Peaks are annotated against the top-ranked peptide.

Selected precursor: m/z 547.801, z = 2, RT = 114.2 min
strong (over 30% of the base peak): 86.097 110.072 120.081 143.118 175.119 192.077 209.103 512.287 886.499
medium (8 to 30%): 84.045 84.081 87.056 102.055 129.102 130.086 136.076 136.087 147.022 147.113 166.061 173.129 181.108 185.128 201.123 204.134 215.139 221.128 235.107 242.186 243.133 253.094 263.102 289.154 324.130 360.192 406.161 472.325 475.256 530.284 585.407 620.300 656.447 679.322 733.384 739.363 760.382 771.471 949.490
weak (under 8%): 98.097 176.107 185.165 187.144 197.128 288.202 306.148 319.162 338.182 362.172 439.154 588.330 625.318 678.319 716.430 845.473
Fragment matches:
* 86.097 = imm(L/I)
* 110.072 = imm(H)
* 175.119 = y1
* 181.108 = a2
* 185.128 = AL internal
* 209.103 = b2
* 253.094 = HD internal
* 288.202 = y2
* 324.130 = b3
* 439.154 = b4
* 472.325 = y4
* 512.287 = y9²⁺
* 585.407 = y5
* 656.447 = y6
* 771.471 = y7
* 886.499 = y8
Best hit: AHDDALAILR (confident, 99%)
PTMs: none
Monoisotopic mass: 1093.5880 Da
Cleavages seen: 8 of 9
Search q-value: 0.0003
Residues the ladder does not order: A7-I8

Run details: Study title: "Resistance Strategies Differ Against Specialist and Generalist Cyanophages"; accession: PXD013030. Proteolytic enzyme: trypsin. Instrument = Q Exactive; fragmentation = HCD.